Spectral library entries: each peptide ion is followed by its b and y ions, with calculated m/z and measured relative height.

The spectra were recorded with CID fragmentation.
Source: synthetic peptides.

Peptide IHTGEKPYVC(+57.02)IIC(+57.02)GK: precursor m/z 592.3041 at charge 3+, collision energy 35
204.13	20	y2
251.15	260	b2
352.20	30	b3
364.16	40	y3
375.69	20	y6++
425.22	10	y7++
477.25	40	y4
513.27	30	b9++
538.26	20	b5
555.28	240	y9++
619.33	30	y10++
649.83	20	b11++
666.36	10	b6
712.36	270	y12++
750.36	90	y6
763.41	999	b7
814.90	30	b14++
849.43	10	y7
1109.55	40	y9

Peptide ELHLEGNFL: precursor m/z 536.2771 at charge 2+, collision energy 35
243.13	20	b2
279.17	270	y2
380.19	40	b3
397.20	20	b7++
415.21	30	y7++
450.23	50	y4
470.73	999	b8++
471.76	20	y8++
493.28	70	b4
579.28	30	y5
622.32	120	b5
679.34	30	b6
692.36	30	y6
793.38	340	b7
829.42	30	y7
940.45	490	b8
942.50	10	y8

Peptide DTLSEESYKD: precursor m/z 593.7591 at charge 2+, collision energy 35
217.08	91	b2
262.14	127	y2
330.17	73	b3
417.20	109	b4
425.20	91	y3
429.18	18	y7++
485.72	309	y8++
512.24	109	y4
527.24	999	b9++
536.25	109	y9++
546.24	182	b5
641.28	109	y5
675.28	200	b6
762.32	73	b7
770.32	218	y6
857.35	527	y7
925.38	400	b8
970.44	236	y8
1053.47	218	b9

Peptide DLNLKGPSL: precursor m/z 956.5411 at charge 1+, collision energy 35
316.19	20	y3
343.16	859	b3
373.21	60	y4
456.25	999	b4
501.30	629	y5
584.34	180	b5
614.39	220	y6
641.36	979	b6
728.43	160	y7
738.41	60	b7
825.45	250	b8
841.51	470	y8

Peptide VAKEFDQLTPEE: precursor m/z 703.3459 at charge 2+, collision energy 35
277.10	10	y2
299.21	20	b3
374.16	619	y3
428.25	20	b4
475.20	220	y4
516.77	20	b9++
565.30	20	b10++
575.32	50	b5
588.29	60	y5
618.29	40	y10++
629.82	130	b11++
653.81	20	y11++
690.35	60	b6
716.35	20	y6
818.40	70	b7
831.37	40	y7
931.49	280	b8
978.44	20	y8
1032.54	999	b9
1107.48	80	y9
1235.58	10	y10
1258.63	10	b11

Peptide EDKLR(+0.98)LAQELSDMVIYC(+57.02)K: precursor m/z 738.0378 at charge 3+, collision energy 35
307.14	160	y2
373.17	20	b3
464.72	10	y7++
470.21	999	y3
478.26	20	b8++
486.26	40	b4
508.23	20	y8++
542.79	150	b9++
564.78	80	y9++
583.29	759	y4
599.33	260	b10++
629.30	30	y10++
643.34	230	b5
682.36	420	y5
693.33	140	y11++
700.36	260	b12++
728.84	120	y12++
756.43	110	b6
765.88	190	b13++
785.39	100	y13++
813.40	170	y6
815.41	549	b14++
827.46	100	b7
863.93	210	y14++
871.95	899	b15++
920.47	30	y15++
928.43	340	y7
953.48	310	b16++
955.52	50	b8
984.52	20	y16++
1015.46	639	y8
1033.50	240	b17++
1084.56	60	b9
1128.54	130	y9
1197.65	20	b10
1257.59	100	y10
1385.64	20	y11

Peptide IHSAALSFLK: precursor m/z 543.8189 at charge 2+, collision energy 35
251.15	370	b2
338.18	50	b3
407.27	10	y3
480.26	20	b5
487.28	310	y9++
494.30	30	y4
593.34	20	b6
607.38	30	y5
678.42	50	y6
680.37	10	b7
749.46	130	y7
827.44	20	b8
836.49	999	y8
940.53	40	b9

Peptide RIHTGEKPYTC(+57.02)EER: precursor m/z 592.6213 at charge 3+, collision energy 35
175.12	40	y1
270.19	40	b2
297.12	20	y4++
304.16	290	y2
347.69	60	b6++
407.25	140	b3
411.73	260	b7++
433.20	20	y3
460.26	100	b8++
477.70	460	y7++
508.30	50	b4
541.79	250	b9++
565.32	100	b5
606.27	10	y9++
634.78	10	y10++
672.33	20	b11++
685.31	40	y11++
694.28	999	y5
736.85	420	b12++
753.84	20	y12++
801.37	140	b13++
810.38	60	y13++
822.46	679	b7
857.35	210	y6
954.40	839	y7
1082.49	20	y8